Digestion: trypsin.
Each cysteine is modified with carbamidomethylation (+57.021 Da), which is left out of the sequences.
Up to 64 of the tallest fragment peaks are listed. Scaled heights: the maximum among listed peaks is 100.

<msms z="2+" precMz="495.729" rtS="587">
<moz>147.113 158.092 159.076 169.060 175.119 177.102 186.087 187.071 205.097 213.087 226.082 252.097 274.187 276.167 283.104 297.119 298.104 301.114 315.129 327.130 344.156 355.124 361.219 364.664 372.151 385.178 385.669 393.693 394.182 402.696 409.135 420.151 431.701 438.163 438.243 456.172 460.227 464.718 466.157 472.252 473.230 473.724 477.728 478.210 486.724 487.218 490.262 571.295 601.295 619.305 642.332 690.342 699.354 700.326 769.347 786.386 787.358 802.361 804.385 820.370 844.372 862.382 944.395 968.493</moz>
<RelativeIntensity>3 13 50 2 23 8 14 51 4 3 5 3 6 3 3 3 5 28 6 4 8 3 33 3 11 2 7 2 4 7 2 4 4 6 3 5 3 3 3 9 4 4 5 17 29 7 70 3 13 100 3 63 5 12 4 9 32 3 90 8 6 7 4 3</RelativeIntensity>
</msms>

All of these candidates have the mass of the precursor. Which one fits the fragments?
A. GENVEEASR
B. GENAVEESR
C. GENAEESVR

Candidate C.

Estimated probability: 99%
Fragment ions:
| m/z | ion |
|---|---|
| 158.092 | y1-NH3 |
| 159.076 | a2 |
| 169.060 | b2-H2O |
| 175.119 | y1 |
| 186.087 | NA internal |
| 187.071 | b2 |
| 274.187 | y2 |
| 283.104 | b3-H2O |
| 297.119 | ENA-H2O internal |
| 301.114 | b3 |
| 315.129 | ENA internal |
| 344.156 | a4 |
| 355.124 | b4-NH3 |
| 361.219 | y3 |
| 372.151 | b4 |
| 393.693 | y7-H2O²⁺ |
| 394.182 | y7-NH3²⁺ |
| 402.696 | y7²⁺ |
| 472.252 | y4-H2O |
| 486.724 | p-H2O²⁺ |
| 487.218 | p-NH3²⁺ |
| 490.262 | y4 |
| 601.295 | y5-H2O |
| 619.305 | y5 |
| 690.342 | y6 |
| 787.358 | y7-NH3 |
| 804.385 | y7 |